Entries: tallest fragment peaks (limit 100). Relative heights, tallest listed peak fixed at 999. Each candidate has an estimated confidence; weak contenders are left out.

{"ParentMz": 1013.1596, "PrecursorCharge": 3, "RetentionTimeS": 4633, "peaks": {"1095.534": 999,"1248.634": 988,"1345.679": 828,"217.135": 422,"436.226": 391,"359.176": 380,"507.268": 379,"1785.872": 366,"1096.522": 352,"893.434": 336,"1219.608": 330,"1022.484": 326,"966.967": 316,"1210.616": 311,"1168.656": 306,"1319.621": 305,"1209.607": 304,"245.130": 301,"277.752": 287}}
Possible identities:
#1 IMNFEQTLQFPDDIHISYEAEDLIR | 90%
Formula: C136H205N33O44S
Monoisotopic mass: 3036.4539 Da
Mass error: +1.0 ppm
Intensity explained: 52%
Bonds covered: 6 of 24
Protein: Serine/threonine-protein kinase CBK1 (CBK1, P53894)
Annotation: 217.14 a2, 245.13 b2, 359.18 b3, 893.43 y15++, 966.97 y16++, 1022.48 y17-NH3++, 1095.53 y9, 1345.68 y11, 1785.87 y15

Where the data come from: The sample originates from Saccharomyces cerevisiae. Experimental condition: strain: BY4741; material: cells; genotype: ARD1-protein A tagged; treatment: bait Ard1p (NatA); extract: IgG affinity purification of translating ribosomes (sel-TRAP). Protease for the digest: trypsin. Precursors were fragmented using HCD; instrument: Q Exactive.